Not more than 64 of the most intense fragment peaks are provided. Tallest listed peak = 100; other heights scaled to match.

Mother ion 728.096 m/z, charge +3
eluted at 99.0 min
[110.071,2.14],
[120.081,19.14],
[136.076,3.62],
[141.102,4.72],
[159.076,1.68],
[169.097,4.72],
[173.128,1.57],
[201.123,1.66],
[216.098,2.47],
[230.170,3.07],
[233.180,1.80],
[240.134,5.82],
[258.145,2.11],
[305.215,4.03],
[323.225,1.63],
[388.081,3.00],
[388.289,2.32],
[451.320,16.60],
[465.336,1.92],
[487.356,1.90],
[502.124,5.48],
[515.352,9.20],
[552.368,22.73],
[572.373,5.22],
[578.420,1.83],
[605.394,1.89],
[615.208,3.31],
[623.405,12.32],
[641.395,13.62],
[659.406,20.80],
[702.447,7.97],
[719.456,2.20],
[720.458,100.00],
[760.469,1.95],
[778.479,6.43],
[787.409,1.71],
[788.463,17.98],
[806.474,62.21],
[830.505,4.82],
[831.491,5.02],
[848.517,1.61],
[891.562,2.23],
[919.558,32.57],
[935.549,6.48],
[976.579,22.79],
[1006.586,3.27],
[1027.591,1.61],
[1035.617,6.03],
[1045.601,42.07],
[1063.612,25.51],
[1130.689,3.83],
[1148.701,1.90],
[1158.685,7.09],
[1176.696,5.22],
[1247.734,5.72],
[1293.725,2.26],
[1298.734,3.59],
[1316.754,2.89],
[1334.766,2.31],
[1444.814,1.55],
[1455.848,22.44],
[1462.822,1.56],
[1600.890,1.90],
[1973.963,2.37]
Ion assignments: [(451.320, "y1"), (552.368, "y2"), (623.405, "y3"), (720.458, "y4"), (848.517, "y5"), (935.549, "y6"), (1006.586, "y7"), (515.352, "b2"), (572.373, "b3"), (659.406, "b4"), (806.474, "b5"), (919.558, "b6"), (976.579, "b7"), (1063.612, "b8"), (1176.696, "b9"), (1247.734, "b10"), (1334.766, "b11"), (1462.822, "b12"), (605.394, "y3-H2O"), (702.447, "y4-H2O"), (830.505, "y5-H2O"), (831.491, "y5-NH3"), (641.395, "b4-H2O"), (788.463, "b5-H2O"), (1045.601, "b8-H2O"), (1158.685, "b9-H2O"), (1316.754, "b11-H2O"), (1444.814, "b12-H2O"), (487.356, "a2"), (778.479, "a5"), (891.562, "a6"), (1035.617, "a8"), (1148.701, "a9"), (141.102, "int PA-CO"), (159.076, "int AS"), (169.097, "int PA"), (173.128, "int SL-CO"), (201.123, "int SL"), (216.098, "int SQ"), (240.134, "int IGS-H2O"), (258.145, "int IGS"), (120.081, "immonium F"), (305.215, "cleaved tag")]
Match: (tmtpro)-PIGSFLGSLASQPATK(tmtpro) 0.99
Modifications: a TMTpro tag on the N-terminus and a TMTpro tag on K16 | Share of listed intensity explained: 88% | Protein match: Acetyl-CoA acetyltransferase, mitochondrial (Acat1, P17764) | Organism: Rattus norvegicus | Neutral mass: 2181.266 Da | Residues the ladder does not order: P1-I2

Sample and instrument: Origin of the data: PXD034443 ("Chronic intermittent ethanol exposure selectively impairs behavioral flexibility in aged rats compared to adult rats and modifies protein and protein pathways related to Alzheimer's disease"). Sample: Rattus norvegicus. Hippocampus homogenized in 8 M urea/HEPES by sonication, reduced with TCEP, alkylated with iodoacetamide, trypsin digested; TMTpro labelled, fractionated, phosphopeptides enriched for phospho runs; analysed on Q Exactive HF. Recorded for this sample: material: hippocampus; time: young adult (8 weeks old at start); tmt mix: ethanol gavage and water gavage rats; fraction: 3. The protease used was trypsin. The peptides were measured on Q Exactive HF.